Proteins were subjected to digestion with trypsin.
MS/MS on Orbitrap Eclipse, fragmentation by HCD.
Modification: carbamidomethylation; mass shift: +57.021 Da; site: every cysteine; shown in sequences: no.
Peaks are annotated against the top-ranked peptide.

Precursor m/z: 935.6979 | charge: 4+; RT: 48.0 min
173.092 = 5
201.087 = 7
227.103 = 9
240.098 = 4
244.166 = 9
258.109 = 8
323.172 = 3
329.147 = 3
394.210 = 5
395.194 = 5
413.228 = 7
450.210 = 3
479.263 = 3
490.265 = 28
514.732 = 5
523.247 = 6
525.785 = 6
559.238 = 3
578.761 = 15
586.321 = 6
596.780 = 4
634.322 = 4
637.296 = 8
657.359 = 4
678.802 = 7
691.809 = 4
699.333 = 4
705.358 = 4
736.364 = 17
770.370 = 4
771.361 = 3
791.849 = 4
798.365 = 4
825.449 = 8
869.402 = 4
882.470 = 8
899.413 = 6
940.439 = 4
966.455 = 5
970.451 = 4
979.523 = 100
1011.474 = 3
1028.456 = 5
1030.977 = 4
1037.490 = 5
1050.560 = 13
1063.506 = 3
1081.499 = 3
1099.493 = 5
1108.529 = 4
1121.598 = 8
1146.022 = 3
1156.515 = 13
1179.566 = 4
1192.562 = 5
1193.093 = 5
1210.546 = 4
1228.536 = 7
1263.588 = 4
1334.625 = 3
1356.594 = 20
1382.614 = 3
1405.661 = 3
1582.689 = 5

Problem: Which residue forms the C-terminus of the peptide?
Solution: Lysine, symbol K.

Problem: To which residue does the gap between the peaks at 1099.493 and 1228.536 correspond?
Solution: A difference of 129.043 is observed; it matches glutamate (E), residue mass 129.043.

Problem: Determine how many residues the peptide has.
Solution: 39 residues long.

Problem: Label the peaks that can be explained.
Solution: y2 +PK at 244.166; y6 at 586.321; y7 +A at 657.359; y9 +PA at 825.449; y9++ at 413.228; y10 +G at 882.470; y11 +P at 979.523; y11++ at 490.265; y12 +A at 1050.560; y12++ at 525.785; y13 +A at 1121.598; b2 +AE at 201.087; b7 at 771.361; b9 +GA at 899.413; b9++ at 450.210; b10 +A at 970.451; b11 +E at 1099.493; b12 +E at 1228.536; b13 +Q at 1356.594; b13++ at 678.802; b15 +PE at 1582.689; b15++ at 791.849; b21++ at 1030.977; b22++ +T at 1081.499; b23++ +E at 1146.022; a2 at 173.092; int(EP) at 227.103; int(EQ-H2O) at 240.098; int(EQ) at 258.109; int(APGP) at 323.172; int(QEA) at 329.147; int(PGPAA) at 394.210; int(PEPA) at 395.194; int(PAPAAA) at 479.263

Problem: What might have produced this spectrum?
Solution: AEPEKSEGAAEEQPEPAPAAATEQEAAAPGPAAGGEVPK
Posterior probability: 99%

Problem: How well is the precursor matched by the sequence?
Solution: The error is +3.4 ppm, given a calculated m/z of 935.6947.

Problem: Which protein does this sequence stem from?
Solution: Brain abundant, membrane attached signal protein 1 (LOC113833947, A0A8C2LTY0), residues 88 to 126.